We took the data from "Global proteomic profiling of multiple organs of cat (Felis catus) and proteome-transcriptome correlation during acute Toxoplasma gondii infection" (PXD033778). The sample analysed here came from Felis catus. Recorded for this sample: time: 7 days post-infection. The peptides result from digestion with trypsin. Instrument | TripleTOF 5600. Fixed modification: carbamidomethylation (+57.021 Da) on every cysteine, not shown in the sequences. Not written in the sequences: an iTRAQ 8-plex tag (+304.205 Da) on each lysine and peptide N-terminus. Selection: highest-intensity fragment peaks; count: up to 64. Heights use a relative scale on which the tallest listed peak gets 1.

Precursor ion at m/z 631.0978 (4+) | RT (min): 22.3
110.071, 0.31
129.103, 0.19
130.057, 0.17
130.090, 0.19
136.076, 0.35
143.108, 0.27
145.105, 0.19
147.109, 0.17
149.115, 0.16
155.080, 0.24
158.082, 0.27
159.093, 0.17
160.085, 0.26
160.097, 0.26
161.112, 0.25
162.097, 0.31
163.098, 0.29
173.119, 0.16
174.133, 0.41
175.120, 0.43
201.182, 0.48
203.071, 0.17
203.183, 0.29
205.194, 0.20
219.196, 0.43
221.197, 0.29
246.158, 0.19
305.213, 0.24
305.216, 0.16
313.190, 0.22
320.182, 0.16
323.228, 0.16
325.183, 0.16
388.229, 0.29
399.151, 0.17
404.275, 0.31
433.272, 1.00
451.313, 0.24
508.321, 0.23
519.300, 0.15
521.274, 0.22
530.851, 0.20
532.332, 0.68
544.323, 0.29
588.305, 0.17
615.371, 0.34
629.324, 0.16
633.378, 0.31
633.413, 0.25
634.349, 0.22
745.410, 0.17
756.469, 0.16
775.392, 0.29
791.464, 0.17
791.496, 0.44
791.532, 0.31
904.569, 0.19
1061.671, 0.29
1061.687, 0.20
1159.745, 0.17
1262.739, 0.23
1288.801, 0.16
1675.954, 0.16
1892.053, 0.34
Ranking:
1. QVTPDGESDEVGVIPSKR (0.90)
Mods: only the fixed ones
Formula: C94[13C]14H181N29[15N]2O37
Monoisotopic mass: 2520.3645 Da
Error: -1.0 ppm
Protein match: Disks large homolog 1 (DLG1, A0ABI7X870)
Neutral mass: 2520.362 Da
Annotation:
110.071, 0.31 <?>
129.103, 0.19 <?>
130.057, 0.17 <?>
130.090, 0.19 <?>
136.076, 0.35 <?>
143.108, 0.27 <?>
145.105, 0.19 <?>
147.109, 0.17 <?>
149.115, 0.16 <?>
155.080, 0.24 <?>
158.082, 0.27 <?>
159.093, 0.17 <?>
160.085, 0.26 <?>
160.097, 0.26 <?>
161.112, 0.25 <?>
162.097, 0.31 <?>
163.098, 0.29 <?>
173.119, 0.16 <?>
174.133, 0.41 <?>
175.120, 0.43 <y1>
201.182, 0.48 <?>
203.071, 0.17 <?>
203.183, 0.29 <?>
205.194, 0.20 <?>
219.196, 0.43 <?>
221.197, 0.29 <?>
246.158, 0.19 <?>
305.213, 0.24 <tag ion>
305.216, 0.16 <?>
313.190, 0.22 <?>
320.182, 0.16 <?>
323.228, 0.16 <?>
325.183, 0.16 <?>
388.229, 0.29 <?>
399.151, 0.17 <internal PDGE>
404.275, 0.31 <?>
433.272, 1.00 <b1>
451.313, 0.24 <?>
508.321, 0.23 <?>
519.300, 0.15 <?>
521.274, 0.22 <?>
530.851, 0.20 <y7(2+)>
532.332, 0.68 <b2>
544.323, 0.29 <?>
588.305, 0.17 <?>
615.371, 0.34 <b3-H2O>
629.324, 0.16 <?>
633.378, 0.31 <b3>
633.413, 0.25 <?>
634.349, 0.22 <?>
745.410, 0.17 <?>
756.469, 0.16 <?>
775.392, 0.29 <?>
791.464, 0.17 <?>
791.496, 0.44 <y4>
791.532, 0.31 <?>
904.569, 0.19 <?>
1061.671, 0.29 <?>
1061.687, 0.20 <?>
1159.745, 0.17 <y8>
1262.739, 0.23 <?>
1288.801, 0.16 <y9>
1675.954, 0.16 <?>
1892.053, 0.34 <?>